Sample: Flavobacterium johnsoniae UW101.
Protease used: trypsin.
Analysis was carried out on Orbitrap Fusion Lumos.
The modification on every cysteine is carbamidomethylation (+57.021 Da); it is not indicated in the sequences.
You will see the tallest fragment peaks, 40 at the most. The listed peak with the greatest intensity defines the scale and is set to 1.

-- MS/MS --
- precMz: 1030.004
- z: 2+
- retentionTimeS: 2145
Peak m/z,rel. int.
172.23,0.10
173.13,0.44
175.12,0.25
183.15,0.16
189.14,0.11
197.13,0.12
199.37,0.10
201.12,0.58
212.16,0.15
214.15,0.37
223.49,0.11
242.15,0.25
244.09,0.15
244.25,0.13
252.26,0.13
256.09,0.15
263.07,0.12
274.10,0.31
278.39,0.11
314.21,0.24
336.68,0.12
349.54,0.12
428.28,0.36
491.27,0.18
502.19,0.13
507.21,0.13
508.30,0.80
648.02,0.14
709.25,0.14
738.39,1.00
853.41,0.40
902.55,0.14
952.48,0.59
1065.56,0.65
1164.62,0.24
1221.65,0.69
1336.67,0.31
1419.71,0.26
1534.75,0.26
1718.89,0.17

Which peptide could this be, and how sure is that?
TVIFDM[Oxidation]DGVIVDTEPVHR (prob. 99%)

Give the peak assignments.
173.13 (a2); 175.12 (y1); 197.13 (internal PV); 201.12 (b2); 263.07 (internal DM[Oxidation]); 314.21 (b3); 491.27 (y4-NH3); 508.30 (y4); 738.39 (y6); 853.41 (y7); 952.48 (y8); 1065.56 (y9); 1164.62 (y10); 1221.65 (y11); 1336.67 (y12); 1419.71 (y13-CH4SO); 1534.75 (y14-CH4SO)

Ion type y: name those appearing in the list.
y1, y4, y6, y7, y8, y9, y10, y11 and y12.

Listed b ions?
b2 and b3.

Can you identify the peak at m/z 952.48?
m/z 952.48 represents y8, namely the last 8 residues (VDTEPVHR), charge 1+.